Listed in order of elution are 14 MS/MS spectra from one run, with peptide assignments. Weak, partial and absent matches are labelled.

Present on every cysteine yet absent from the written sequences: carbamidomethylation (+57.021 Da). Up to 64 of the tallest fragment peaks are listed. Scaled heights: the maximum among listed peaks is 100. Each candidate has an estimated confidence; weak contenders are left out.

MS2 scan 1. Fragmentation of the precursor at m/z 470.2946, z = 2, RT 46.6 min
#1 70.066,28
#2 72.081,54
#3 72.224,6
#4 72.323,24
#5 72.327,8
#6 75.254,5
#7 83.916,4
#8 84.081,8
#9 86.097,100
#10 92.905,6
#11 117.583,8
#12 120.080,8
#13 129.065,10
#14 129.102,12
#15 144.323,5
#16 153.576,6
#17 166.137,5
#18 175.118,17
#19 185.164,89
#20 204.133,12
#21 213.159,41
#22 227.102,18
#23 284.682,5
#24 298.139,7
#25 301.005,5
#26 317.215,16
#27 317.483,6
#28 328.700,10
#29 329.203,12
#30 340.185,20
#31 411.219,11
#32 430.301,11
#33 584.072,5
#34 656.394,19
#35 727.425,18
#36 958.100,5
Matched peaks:
204.133: y2
317.215: y3
430.301: y4
656.394: y6
328.700: y6^2+
727.425: y7
213.159: b2
129.102: y1-H2O
185.164: a2
227.102: PE internal
298.139: APE internal
340.185: PEL internal
411.219: IAPE internal
70.066: immonium P
72.081: immonium V
84.081: immonium K-NH3
86.097: immonium L/I
Plausible peptides:
1. VIAPELLGK, 0.99
Elemental formula: C44H78N10O12
Share of listed intensity explained: 76%
Backbone bonds with an ion: 5 of 8
Protein match: Enolase (eno, A0A0K2GFS9)

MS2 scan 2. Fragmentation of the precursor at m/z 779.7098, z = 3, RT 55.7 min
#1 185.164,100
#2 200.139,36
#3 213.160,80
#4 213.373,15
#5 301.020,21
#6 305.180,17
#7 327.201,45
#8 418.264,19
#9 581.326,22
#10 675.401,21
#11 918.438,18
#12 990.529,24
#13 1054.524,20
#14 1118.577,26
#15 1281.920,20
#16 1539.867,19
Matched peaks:
305.180: y3
418.264: y4
581.326: y5
1054.524: y10
213.160: b2
327.201: b3
1118.577: y12-CH4SO
185.164: a2
Plausible peptides:
1. IVNISSDGTHMGAPGM(ox)TAYLGTK, 0.85
Elemental formula: C99H161N27O34S2
Share of listed intensity explained: 65%
Backbone bonds with an ion: 6 of 22
Protein match: Putative oxidoreductase (NITMOv2_0018, A0A0K2G7A5)

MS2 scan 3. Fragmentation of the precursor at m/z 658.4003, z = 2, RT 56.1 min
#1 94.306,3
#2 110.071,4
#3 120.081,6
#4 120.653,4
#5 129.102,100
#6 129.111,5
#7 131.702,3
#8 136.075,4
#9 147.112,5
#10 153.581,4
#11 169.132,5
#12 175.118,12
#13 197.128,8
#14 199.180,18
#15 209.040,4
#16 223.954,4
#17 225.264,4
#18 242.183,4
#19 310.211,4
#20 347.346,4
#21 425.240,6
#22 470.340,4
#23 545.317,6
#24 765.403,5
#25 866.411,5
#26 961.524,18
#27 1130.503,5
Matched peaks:
147.112: y1
765.403: y7
961.524: y9
545.317: y10^2+
129.102: y1-H2O
199.180: a2
310.211: PVL internal
425.240: PVLD internal
120.081: immonium F
Plausible peptides:
1. LIKPVLDAFTAK, 0.90
Elemental formula: C63H106N14O16
Share of listed intensity explained: 66%
Backbone bonds with an ion: 4 of 11
Protein match: ABC transporter, periplasmic binding component, putative Fe3+ transport system (NITMOv2_0915, A0A0K2G903)

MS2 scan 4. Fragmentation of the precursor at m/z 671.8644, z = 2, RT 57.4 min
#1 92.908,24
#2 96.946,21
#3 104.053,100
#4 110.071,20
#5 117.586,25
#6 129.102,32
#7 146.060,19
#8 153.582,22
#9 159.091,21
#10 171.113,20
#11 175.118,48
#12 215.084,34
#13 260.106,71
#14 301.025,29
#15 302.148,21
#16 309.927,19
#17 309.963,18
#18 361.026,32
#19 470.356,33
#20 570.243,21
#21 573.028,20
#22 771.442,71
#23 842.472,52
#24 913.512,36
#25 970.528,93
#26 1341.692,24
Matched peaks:
175.118: y1
771.442: y9
842.472: y10
913.512: y11
970.528: y12
260.106: b3
171.113: IG internal
104.053: immonium M
Plausible peptides:
1. GAMIGAAGGAAGGLLR, 0.90
Elemental formula: C56H99N19O17S
Share of listed intensity explained: 53%
Backbone bonds with an ion: 6 of 15
Protein match: Glycine-zipper-containing OmpA-like membrane domain-containing protein (NITMOv2_2440, A0A0K2GD29)

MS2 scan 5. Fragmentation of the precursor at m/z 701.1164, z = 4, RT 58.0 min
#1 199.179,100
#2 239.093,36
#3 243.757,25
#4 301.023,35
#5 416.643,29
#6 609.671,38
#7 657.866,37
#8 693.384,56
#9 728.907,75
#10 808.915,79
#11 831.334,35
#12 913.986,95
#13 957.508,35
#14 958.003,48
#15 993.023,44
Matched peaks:
657.866: y13^2+
693.384: y14^2+
728.907: y15^2+
808.915: y16^2+
913.986: y18^2+
609.671: y18^3+
957.508: y19^2+
993.023: y20^2+
199.179: a2
958.003: y19^2+ iso1
Plausible peptides:
1. LIESCLTASPLCAAGPVRPVPHSAAAR, 0.90
Elemental formula: C120H201N37O36S2
Share of listed intensity explained: 79%
Backbone bonds with an ion: 7 of 26
Protein match: 3-deoxy-D-manno-octulosonic acid transferase (waaA, A0A0K2GG61)

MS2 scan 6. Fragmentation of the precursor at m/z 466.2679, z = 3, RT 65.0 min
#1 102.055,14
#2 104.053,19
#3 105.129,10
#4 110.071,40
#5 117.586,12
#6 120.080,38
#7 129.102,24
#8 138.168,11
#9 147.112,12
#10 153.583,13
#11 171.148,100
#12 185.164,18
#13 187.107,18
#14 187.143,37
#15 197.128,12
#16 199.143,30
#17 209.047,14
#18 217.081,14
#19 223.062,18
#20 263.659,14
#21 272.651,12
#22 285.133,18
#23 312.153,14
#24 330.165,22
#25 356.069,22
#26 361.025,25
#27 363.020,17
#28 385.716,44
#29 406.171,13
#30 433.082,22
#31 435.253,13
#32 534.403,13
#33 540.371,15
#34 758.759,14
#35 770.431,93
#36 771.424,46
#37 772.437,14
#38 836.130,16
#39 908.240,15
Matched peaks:
263.659: y4^2+
770.431: y6
385.716: y6^2+
435.253: y7^2+
199.143: b2
171.148: a2
197.128: VP internal
217.081: TD internal
285.133: FH internal
312.153: DVP internal
330.165: LTD internal
110.071: immonium H
120.080: immonium F
Plausible peptides:
1. VVLTDVPFHLTR, 0.90
Elemental formula: C65H105N17O17
Share of listed intensity explained: 49%
Backbone bonds with an ion: 4 of 11
Protein match: Putative amino acid permease YdaO (ydaO, A0A0K2GGT7)

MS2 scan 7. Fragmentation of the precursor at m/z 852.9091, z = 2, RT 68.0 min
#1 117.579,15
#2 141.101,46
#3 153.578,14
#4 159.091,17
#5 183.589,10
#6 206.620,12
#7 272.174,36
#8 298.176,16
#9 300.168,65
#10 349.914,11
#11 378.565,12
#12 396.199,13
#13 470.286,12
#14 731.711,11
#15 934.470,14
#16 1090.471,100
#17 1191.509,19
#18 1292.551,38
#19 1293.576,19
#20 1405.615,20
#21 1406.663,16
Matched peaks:
1090.471: y9
1191.509: y10
1292.551: y11
300.168: b2
272.174: a2
159.091: immonium W
Plausible peptides:
1. IWLTTPNAACEICR, 0.90
Elemental formula: C73H117N21O22S2
Share of listed intensity explained: 53%
Backbone bonds with an ion: 4 of 13
Protein match: Transcriptional regulator, NifA subfamily, Fis Family (NITMOv2_4144, A0A0K2GHW8)

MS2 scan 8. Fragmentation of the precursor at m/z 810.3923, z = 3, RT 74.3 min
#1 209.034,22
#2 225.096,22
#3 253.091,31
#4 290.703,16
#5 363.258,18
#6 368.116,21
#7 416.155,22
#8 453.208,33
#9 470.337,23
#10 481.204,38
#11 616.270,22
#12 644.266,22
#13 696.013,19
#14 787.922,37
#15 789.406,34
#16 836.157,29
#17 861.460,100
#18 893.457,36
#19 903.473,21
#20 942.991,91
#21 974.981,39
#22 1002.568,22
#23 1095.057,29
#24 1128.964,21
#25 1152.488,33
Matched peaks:
903.473: y9
893.457: y16^2+
974.981: y17^2+
696.013: y18^3+
481.204: b4
644.266: b5
861.460: y16-CH4SO^2+
942.991: y17-CH4SO^2+
453.208: a4
616.270: a5
368.116: DDH internal
416.155: DHY internal
Plausible peptides:
1. LDDHYFGYM(ox)VLRPTGMATIGR, 0.55

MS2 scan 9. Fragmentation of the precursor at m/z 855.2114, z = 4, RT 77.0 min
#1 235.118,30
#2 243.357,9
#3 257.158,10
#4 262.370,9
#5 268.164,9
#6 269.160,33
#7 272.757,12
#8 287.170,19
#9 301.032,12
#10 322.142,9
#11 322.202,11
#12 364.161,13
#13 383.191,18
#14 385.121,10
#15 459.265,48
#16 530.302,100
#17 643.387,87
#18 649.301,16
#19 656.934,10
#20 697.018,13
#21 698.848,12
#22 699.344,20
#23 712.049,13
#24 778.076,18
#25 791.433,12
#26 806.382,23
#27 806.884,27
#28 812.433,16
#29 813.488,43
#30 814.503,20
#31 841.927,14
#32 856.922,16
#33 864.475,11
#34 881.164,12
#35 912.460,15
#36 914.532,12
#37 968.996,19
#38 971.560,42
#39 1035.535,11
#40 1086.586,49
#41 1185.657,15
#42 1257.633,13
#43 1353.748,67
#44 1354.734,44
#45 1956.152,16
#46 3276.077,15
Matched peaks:
459.265: y5
530.302: y6
643.387: y7
322.202: y7^2+
813.488: y9
914.532: y10
971.560: y11
1086.586: y12
1185.657: y13
1353.748: y15
881.164: y27^3+
806.382: b16^2+
912.460: b18^2+
968.996: b19^2+
778.076: b23^3+
257.158: y2-NH3
235.118: PH internal
268.164: PAV internal
364.161: PHE internal
383.191: PAVD internal
806.884: b16^2+ iso1
Plausible peptides:
1. GGSIPHEVHGLFGGEHVLLKPAVDGTGIIAGGAVR, 0.90
Elemental formula: C153H245N45O44
Share of listed intensity explained: 63%
Backbone bonds with an ion: 13 of 34
Protein match: Small ribosomal subunit protein uS5 (rpsE, A0A0K2G9K2)

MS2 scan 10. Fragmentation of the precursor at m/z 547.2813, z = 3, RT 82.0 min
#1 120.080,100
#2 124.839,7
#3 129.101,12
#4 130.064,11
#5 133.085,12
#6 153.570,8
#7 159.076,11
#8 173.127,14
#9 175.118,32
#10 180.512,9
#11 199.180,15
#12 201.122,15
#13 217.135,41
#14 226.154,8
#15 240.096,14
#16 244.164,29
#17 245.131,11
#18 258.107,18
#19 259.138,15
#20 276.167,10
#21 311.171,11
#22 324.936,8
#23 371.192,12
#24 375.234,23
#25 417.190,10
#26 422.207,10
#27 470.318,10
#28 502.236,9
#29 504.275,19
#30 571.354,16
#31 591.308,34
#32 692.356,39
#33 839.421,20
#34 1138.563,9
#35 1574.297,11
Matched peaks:
175.118: y1
276.167: y2
375.234: y3
504.275: y4
591.308: y5
692.356: y6
839.421: y7
245.131: b2
502.236: b4
259.138: y2-NH3
217.135: a2
173.127: LS-CO internal
201.122: LS internal
240.096: EQ-H2O internal
258.107: EQ internal
371.192: IEQ internal
120.080: immonium F
Plausible peptides:
1. MIEQLSVFTSEVTR, 0.99
Elemental formula: C71H118N18O24S
Share of listed intensity explained: 67%
Backbone bonds with an ion: 9 of 13
Protein match: histidine kinase (NITMOv2_2703, A0A0K2GE31)

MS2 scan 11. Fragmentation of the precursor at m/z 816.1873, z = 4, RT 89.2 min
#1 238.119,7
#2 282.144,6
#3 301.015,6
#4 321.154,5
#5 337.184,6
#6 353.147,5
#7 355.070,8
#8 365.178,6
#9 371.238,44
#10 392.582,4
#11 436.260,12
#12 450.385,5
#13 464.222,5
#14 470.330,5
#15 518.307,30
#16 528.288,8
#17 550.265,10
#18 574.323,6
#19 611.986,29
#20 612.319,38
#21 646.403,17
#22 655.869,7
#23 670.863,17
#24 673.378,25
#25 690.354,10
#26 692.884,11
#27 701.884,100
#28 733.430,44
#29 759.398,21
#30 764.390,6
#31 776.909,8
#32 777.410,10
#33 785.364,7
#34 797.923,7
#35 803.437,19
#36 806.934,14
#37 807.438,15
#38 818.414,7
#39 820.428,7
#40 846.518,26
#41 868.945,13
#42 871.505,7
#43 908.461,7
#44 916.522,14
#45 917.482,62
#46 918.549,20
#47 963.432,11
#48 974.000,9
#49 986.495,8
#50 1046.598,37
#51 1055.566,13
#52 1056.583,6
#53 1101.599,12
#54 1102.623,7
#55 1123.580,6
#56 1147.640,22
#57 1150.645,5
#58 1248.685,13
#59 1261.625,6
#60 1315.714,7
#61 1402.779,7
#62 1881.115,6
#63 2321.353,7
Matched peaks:
871.505: y7
436.260: y7^2+
670.863: y12^2+
776.909: y14^2+
820.428: y15^2+
868.945: y16^2+
917.482: y17^2+
611.986: y17^3+
974.000: y18^2+
1055.566: b11
528.288: b11^2+
1315.714: b13
1123.580: y10-NH3
908.461: y17-H2O^2+
1150.645: b12-H2O
803.437: b16-NH3^2+
1101.599: b22-NH3^2+
282.144: PPS internal
612.319: y17^3+ iso1
777.410: y14^2+ iso1
Plausible peptides:
1. LTASKPASLDALFLPPSPDSIPGDLRGEQIR, 0.90
Elemental formula: C145H237N39O46
Share of listed intensity explained: 32%
Backbone bonds with an ion: 8 of 30
Protein match: Putative Quinol-cytochrome c reductase, cytochrome c subunit (NITMOv2_3959, A0A0K2GHA2)

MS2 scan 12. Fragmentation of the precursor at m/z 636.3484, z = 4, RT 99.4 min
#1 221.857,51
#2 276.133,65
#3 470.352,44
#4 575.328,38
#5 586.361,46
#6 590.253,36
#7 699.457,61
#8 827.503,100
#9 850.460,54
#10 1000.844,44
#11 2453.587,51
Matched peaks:
586.361: y5
699.457: y6
827.503: y7
276.133: b2
850.460: b7
575.328: PIHVQ internal
Plausible peptides:
1. FQPIHVQPPNIDETVQIIQGLR, 0.60

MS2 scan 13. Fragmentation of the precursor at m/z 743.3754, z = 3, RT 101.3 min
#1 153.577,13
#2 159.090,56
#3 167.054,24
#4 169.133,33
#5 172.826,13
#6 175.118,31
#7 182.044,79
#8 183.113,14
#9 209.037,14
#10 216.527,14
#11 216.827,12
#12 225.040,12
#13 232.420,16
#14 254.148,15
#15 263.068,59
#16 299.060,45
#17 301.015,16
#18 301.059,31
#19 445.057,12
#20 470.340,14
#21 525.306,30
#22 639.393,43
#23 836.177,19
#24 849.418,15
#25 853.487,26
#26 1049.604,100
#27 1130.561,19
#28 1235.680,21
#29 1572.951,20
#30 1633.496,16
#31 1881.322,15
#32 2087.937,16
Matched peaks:
175.118: y1
639.393: y5
853.487: y7
1049.604: y9
525.306: y9^2+
1235.680: y10
263.068: b2
159.090: immonium W
Plausible peptides:
1. DM(ox)LDAAGVGFWPVVDHLTLR, 0.90
Elemental formula: C101H154N26O29S
Share of listed intensity explained: 42%
Backbone bonds with an ion: 6 of 19
Protein match: 2-oxoadipate dioxygenase/decarboxylase (NITMOv2_4410, A0A0K2GIL1)

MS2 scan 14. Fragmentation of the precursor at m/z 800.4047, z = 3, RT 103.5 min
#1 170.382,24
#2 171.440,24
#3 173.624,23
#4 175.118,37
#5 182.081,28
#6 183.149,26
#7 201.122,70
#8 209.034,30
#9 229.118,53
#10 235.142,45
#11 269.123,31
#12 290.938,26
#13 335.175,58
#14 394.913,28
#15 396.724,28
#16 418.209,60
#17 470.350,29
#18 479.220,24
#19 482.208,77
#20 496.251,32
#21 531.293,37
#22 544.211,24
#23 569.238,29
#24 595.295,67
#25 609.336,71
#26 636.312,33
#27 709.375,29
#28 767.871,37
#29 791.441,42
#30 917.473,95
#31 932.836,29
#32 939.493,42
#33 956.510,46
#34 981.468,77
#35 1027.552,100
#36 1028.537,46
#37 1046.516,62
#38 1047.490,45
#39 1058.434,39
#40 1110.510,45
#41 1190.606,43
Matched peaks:
335.175: y3
482.208: y4
595.295: y5
981.468: y9
1110.510: y10
609.336: b6
956.510: b9
1027.552: b10
1190.606: b11
418.209: y4-CH4SO
531.293: y5-CH4SO
917.473: y9-CH4SO
1046.516: y10-CH4SO
791.441: b8-H2O
939.493: b9-NH3
183.149: a2
269.123: PGN internal
496.251: PGNLN internal
Plausible peptides:
1. LPGNLNISFAYVEGESLLM(ox)GMK, 0.85
Elemental formula: C107H171N25O33S2
Share of listed intensity explained: 56%
Backbone bonds with an ion: 9 of 21
Protein match: Cysteine desulfurase IscS (iscS, A0A0K2GIC1)

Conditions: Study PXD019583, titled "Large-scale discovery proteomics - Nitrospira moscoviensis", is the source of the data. The origin of the sample is Nitrospira moscoviensis. Sample details: run type: fraction series; strain: M-1; genome: NZ_CP011801.1; material: cells; medium: NOB mineral salts medium with nitrite; setting: membrane bioreactor, steady state; extract: soluble protein fraction, high pH reversed-phase fractionated; fraction: high pH fraction 7. Cleavage enzyme: trypsin. The mass spectrometer was Q Exactive.